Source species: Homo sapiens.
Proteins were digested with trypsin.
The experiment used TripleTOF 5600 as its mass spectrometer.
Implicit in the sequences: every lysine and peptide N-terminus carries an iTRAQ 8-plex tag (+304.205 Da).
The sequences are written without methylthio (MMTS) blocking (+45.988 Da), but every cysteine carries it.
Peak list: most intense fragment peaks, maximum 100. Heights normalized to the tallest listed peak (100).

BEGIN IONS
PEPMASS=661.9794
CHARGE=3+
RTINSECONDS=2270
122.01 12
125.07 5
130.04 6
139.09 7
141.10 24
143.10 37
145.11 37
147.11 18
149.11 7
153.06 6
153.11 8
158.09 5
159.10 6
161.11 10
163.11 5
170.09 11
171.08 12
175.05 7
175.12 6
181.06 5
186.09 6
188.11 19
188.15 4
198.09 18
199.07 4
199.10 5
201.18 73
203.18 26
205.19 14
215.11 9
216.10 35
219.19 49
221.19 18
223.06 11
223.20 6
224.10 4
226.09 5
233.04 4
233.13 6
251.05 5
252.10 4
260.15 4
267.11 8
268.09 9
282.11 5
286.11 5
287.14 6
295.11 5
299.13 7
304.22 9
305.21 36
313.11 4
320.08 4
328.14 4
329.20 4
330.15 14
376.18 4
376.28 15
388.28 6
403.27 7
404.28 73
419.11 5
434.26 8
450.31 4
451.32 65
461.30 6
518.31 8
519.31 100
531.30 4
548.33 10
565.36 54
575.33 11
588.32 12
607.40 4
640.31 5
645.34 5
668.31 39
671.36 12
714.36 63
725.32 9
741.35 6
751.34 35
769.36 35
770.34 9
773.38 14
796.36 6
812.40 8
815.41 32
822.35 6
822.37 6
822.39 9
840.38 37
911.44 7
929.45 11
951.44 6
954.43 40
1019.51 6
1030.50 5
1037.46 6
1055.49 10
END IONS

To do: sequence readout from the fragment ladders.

A neutral mass of 1982.916 Da follows from the precursor at m/z 661.9794 with charge 3+.

Starting from water plus a proton (19.018), the y series reads from the C-terminus:
y1 451.32: +432.30 = K(+304.21)
y2 565.36: +114.04 = N
y3 714.36: +149.00 = C(+45.99)
y4 815.41: +101.05 = T
y5 929.45: +114.04 = N
y6 1030.50: +101.05 = T
Delta (MH+ - last y): 953.42 = an unresolved gap

b ions read from the N-terminal end; the starting point is a proton (1.007):
b1 404.28: +403.27 = V with the terminal +304.21
b2 519.31: +115.03 = D
b3 668.31: +149.00 = C(+45.99)
b4 769.36: +101.05 = T
b5 840.38: +71.02 = A
b6 954.43: +114.05 = N
b7 1055.49: +101.06 = T

The peptide matched here is VDCTANTNTCNK; its mass is calculated as 1982.914 Da.

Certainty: 99%
Interpreted peaks:
internal NT-CO: 188.11
internal NT-H2O: 198.09
internal NT: 216.10
internal TAN: 287.14
whole tag: 305.21
a1: 376.28
b1: 404.28
y1: 451.32
b2: 519.31
y2-NH3: 548.33
y2: 565.36
a3: 640.31
b3: 668.31
y3: 714.36
b4-H2O: 751.34
b4: 769.36
a5: 812.40
y4: 815.41
b5-H2O: 822.37
b5: 840.38
y5-H2O: 911.44
y5: 929.45
b6: 954.43
y6: 1030.50
b7-H2O: 1037.46
b7: 1055.49